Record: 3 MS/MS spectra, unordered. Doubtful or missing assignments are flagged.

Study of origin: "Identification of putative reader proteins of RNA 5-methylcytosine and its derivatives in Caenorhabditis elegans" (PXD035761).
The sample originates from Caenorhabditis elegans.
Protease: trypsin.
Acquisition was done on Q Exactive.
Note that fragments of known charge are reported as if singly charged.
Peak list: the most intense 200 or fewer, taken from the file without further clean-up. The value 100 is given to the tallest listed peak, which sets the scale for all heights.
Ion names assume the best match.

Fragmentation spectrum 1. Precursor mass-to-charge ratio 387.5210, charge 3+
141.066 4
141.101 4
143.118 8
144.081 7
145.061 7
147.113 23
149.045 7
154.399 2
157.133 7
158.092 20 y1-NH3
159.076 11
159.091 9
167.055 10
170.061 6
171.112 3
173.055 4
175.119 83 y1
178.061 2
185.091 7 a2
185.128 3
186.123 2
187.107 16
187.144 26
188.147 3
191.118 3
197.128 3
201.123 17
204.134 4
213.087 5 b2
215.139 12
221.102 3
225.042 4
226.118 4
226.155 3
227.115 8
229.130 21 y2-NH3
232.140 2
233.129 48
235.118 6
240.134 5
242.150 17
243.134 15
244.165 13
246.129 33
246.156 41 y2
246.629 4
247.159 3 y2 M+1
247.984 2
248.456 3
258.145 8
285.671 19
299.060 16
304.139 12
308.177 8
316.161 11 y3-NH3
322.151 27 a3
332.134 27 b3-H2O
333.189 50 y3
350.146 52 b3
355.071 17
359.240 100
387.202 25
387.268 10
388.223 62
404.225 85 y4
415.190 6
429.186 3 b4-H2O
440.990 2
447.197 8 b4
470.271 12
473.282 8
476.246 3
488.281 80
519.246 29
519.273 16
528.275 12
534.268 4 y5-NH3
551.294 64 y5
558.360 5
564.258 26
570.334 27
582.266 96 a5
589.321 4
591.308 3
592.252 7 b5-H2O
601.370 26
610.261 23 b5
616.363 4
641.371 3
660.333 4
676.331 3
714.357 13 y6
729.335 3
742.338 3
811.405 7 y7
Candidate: [+26.0157]-EGHPYFASAR
Conf.: high, 85%
PTMs: an acetaldehyde adduct on the N-terminus
Calculated mass: 1159.5411 Da
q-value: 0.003

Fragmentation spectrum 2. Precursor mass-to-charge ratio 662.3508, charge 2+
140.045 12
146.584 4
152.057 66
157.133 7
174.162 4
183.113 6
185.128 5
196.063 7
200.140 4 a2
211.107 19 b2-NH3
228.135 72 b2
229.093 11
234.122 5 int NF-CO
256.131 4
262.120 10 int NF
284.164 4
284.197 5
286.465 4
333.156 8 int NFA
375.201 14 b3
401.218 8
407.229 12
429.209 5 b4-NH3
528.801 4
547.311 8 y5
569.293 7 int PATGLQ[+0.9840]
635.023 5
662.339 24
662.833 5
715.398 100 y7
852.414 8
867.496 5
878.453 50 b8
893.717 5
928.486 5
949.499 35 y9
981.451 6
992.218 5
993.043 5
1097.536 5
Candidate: LNFAYPATGLQ[+0.9840]K
Conf.: moderate, 80%

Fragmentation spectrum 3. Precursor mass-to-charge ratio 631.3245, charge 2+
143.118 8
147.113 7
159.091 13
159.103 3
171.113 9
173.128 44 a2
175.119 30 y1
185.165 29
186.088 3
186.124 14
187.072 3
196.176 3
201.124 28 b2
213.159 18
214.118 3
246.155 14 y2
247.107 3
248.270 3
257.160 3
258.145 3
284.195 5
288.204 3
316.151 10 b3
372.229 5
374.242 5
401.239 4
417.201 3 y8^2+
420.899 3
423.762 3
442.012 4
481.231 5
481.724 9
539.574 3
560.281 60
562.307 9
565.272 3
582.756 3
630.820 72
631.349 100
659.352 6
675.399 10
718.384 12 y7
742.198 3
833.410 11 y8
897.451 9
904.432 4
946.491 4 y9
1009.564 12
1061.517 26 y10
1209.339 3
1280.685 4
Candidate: SIDIN[+0.9840]SLNTGAR
Conf.: very high, 98%
PTMs: deamidation on N5
Calculated mass: 1260.6310 Da
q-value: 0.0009